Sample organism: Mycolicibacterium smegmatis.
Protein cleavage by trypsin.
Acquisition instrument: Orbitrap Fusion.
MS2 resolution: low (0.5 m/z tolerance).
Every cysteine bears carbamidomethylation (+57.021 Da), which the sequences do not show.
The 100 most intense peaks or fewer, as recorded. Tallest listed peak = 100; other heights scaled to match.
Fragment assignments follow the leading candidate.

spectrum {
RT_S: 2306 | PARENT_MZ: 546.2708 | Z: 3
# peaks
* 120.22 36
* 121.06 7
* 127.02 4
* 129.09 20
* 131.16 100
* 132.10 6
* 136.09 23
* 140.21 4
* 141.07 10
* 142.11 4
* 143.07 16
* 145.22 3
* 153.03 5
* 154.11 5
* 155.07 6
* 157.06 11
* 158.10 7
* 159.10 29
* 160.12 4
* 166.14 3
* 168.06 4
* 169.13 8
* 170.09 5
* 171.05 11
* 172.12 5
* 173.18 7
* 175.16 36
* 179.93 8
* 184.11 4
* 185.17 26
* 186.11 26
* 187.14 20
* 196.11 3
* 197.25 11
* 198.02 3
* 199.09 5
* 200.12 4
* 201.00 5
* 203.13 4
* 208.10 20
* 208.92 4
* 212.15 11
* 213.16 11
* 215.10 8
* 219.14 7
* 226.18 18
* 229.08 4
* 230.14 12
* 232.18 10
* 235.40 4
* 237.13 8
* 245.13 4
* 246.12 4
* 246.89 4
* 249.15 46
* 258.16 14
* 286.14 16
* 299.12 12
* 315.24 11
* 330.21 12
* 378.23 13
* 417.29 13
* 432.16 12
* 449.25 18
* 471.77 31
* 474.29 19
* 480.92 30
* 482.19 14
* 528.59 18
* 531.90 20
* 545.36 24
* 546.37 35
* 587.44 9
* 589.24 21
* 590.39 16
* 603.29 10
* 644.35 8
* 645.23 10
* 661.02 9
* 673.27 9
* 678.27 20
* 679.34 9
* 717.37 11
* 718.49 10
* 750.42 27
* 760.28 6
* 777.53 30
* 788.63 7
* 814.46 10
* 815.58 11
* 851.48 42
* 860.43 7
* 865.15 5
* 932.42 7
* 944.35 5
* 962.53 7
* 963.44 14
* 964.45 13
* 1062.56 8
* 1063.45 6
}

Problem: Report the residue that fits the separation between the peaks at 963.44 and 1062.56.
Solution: They sit 99.12 apart, and that matches valine (V) (residue mass 99.07).

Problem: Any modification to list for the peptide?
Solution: No, none.

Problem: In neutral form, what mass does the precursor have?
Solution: First m/z − 1.00728, then × 3: 1635.791 Da.

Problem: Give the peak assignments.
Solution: 175.16 -> y1 +R, 449.25 -> y3 +HH, 678.27 -> y5 +ND, 777.53 -> y6 +V, 963.44 -> y7 +W, 482.19 -> y7^2+, 1062.56 -> y8 +V, 531.90 -> y8^2+, 860.43 -> b7, 432.16 -> y3-17, 249.15 -> a2, 157.06 -> y1-18 or y2^2+, 120.22 -> F immonium, 159.10 -> W immonium, 679.34 -> y5 13C, 1063.45 -> y8 13C

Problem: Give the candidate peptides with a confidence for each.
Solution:
1. FEQGIVWVNDHHR: high, 98%